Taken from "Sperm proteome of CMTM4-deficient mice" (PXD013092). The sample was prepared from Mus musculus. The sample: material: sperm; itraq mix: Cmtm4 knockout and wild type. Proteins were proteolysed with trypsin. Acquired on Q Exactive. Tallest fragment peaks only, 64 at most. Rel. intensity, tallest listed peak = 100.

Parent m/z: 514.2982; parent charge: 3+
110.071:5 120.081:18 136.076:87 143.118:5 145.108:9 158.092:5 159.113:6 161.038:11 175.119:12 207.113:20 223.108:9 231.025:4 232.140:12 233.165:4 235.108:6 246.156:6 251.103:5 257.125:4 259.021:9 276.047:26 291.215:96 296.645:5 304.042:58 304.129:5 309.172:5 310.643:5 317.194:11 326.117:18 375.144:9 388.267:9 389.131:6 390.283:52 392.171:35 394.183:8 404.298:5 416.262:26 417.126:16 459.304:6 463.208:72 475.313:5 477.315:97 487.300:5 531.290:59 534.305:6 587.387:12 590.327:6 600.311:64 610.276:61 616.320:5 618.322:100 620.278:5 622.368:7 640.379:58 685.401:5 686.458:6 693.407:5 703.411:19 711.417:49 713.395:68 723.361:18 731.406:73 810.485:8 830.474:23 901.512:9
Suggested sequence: (+144.10)-TAVDSLVAYSVK(+144.10) (confident)
PTMs: an iTRAQ 4-plex tag on the N-terminus and an iTRAQ 4-plex tag on K12
Matched intensity: 67%
Cleavages seen: 11 of 11
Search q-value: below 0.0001
Protein match: Cytoskeleton-associated protein 4 (Ckap4, Q8BMK4)
Residues: 528-539
Observed mass: 1539.873 Da
Order not shown by the fragments: none
Ion assignments:
110.071 5 none
120.081 18 none
136.076 87 immonium Y
143.118 5 none
145.108 9 tag ion
158.092 5 none
159.113 6 none
161.038 11 none
175.119 12 none
207.113 20 int AY-CO
223.108 9 int YS-CO
231.025 4 none
232.140 12 none
233.165 4 none
235.108 6 int AY
246.156 6 b1+
251.103 5 int YS
257.125 4 none
259.021 9 none
276.047 26 none
291.215 96 y1+
296.645 5 none
304.042 58 none
304.129 5 none
309.172 5 none
310.643 5 none
317.194 11 b2+
326.117 18 none
375.144 9 none
388.267 9 a3+
389.131 6 none
390.283 52 y2+
392.171 35 none
394.183 8 none
404.298 5 none
416.262 26 b3+
417.126 16 none
459.304 6 y3-H2O+
463.208 72 none
475.313 5 none
477.315 97 y3+
487.300 5 none
531.290 59 b4+
534.305 6 none
587.387 12 none
590.327 6 a5+
600.311 64 b5-H2O+
610.276 61 none
616.320 5 none
618.322 100 b5+
620.278 5 none
622.368 7 y4-H2O+
640.379 58 y4+
685.401 5 none
686.458 6 none
693.407 5 y5-H2O+
703.411 19 a6+
711.417 49 y5+
713.395 68 b6-H2O+
723.361 18 none
731.406 73 b6+
810.485 8 y6+
830.474 23 b7+
901.512 9 b8+